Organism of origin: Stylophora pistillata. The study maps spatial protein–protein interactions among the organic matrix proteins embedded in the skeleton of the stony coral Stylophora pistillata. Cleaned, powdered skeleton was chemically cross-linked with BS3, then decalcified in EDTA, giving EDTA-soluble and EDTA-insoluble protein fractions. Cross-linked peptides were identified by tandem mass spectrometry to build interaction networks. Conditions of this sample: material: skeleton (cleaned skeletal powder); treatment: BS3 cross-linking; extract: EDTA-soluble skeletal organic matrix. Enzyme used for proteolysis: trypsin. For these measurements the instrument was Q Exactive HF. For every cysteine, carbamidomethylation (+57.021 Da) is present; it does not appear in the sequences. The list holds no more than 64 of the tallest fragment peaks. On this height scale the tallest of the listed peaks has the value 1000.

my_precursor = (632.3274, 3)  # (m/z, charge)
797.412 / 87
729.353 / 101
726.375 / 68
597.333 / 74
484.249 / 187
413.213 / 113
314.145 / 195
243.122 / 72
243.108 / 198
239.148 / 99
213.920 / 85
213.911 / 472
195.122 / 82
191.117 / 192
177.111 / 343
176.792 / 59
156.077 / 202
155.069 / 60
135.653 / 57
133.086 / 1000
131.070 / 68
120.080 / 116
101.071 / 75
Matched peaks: 156.077: y1 | 243.108: y2 | 314.145: y3 | 413.213: y4 | 484.249: y5 | 597.333: y6 | 726.375: y7 | 797.412: y8 | 729.353: b8 | 191.117: a2 | 101.071: imm(Q) | 120.080: imm(F)
Best candidate: AFGPGADILQQAELAVASH
Match confidence: very strong
Next best: n/a
Modified residues: none
Matched intensity: 40%
Backbone bonds with an ion: 9 of 18
From protein: Transmembrane protease serine 9 (TMPRSS9, A0A2B4SA38)
Position in protein: 729-747